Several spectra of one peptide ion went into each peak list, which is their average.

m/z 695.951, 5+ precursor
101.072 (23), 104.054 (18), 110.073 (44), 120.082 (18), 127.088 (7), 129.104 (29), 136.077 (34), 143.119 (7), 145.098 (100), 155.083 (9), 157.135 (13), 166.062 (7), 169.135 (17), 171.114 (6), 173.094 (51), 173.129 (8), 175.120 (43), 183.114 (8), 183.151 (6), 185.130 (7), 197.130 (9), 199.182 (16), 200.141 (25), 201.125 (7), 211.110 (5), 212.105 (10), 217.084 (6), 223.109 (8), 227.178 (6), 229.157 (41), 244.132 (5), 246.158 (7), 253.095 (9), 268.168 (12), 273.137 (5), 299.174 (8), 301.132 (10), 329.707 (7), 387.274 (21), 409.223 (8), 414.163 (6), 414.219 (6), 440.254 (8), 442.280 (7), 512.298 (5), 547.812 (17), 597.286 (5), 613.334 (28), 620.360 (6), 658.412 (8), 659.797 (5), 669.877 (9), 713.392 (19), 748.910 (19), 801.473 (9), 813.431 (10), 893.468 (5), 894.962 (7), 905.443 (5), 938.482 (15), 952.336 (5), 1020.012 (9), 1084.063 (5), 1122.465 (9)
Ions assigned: 175.120 [y1 +R], 387.274 [y3 +VI], 658.412 [y5 +RD], 329.707 [y5^2], 512.298 [y8^2 +LHD], 547.812 [y9^2 +A], 613.334 [y10^2 +M], 409.223 [y10^3], 669.877 [y11^2 +L], 713.392 [y12^2 +S], 748.910 [y13^2 +A], 813.431 [y14^2 +E], 894.962 [y15^2 +Y], 938.482 [y16^2 +S], 1020.012 [y17^2 +Y], 1084.063 [y18^2 +K], 173.094 [b2 +TA], 893.468 [y7-NH3], 155.083 [b2-H2O], 268.168 [b3-H2O], 145.098 [a2], 157.135 [internal-AL-CO], 173.129 [internal-SL-CO], 183.114 [internal-SL-H2O], 185.130 [internal-AL], 199.182 [internal-II-CO], 201.125 [internal-SL], 227.178 [internal-II], 244.132 [internal-DK], 253.095 [internal-HD], 273.137 [internal-HY-CO], 299.174 [internal-ALN], 301.132 [internal-HY], 414.163 [internal-YSY], 414.219 [internal-IHY], 104.054 [M immonium], 110.073 [H immonium], 136.077 [Y immonium]
Plausible peptides:
  TALNIIHYMHDKYSYEASLMALHDRDVIR (confidence 0.99)
Mods: none
Calculated monoisotopic mass: 3474.7177 Da
Backbone bonds with an ion: 15 of 28
Taxon: Escherichia coli
Order not fixed by the main ion series: T1-A2, L3-D11, L22-D24, R25-D26, V27-I28

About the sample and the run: Taxonomy: Escherichia coli. Fragmentation mode: HCD.